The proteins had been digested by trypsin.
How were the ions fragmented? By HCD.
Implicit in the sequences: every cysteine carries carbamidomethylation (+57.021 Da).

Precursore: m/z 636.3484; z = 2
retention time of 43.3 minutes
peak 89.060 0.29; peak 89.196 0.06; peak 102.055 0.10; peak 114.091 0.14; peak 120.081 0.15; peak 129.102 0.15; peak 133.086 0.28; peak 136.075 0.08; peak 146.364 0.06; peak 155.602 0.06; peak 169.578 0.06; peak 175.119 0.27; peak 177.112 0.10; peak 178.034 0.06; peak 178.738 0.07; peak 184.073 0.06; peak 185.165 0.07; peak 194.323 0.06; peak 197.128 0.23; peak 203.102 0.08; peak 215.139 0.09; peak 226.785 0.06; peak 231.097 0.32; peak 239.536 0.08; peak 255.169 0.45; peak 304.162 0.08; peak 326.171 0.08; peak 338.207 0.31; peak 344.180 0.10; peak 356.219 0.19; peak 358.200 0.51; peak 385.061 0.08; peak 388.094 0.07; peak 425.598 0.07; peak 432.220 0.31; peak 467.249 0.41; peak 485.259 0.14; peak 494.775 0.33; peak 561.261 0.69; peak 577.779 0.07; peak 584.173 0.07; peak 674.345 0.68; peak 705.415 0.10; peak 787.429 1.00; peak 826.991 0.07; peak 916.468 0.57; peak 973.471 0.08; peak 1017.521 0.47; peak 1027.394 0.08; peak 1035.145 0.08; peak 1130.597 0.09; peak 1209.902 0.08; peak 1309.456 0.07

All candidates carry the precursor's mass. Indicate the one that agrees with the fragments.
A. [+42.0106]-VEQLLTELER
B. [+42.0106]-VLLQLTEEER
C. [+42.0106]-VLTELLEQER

C fits best.

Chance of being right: 0.99
Labelled peaks: 102.06 = imm E | 114.09 = a1+ | 175.12 = y1+ | 197.13 = int LT-H2O | 203.10 = int TE-CO | 215.14 = int LT | 231.10 = int TE | 255.17 = b2+ | 304.16 = y2+ | 326.17 = int LTE-H2O | 338.21 = b3-H2O+ | 344.18 = int LTE | 356.22 = b3+ | 432.22 = y3+ | 467.25 = b4-H2O+ | 485.26 = b4+ | 561.26 = y4+ | 674.35 = y5+ | 787.43 = y6+ | 916.47 = y7+ | 1017.52 = y8+ | 1130.60 = y9+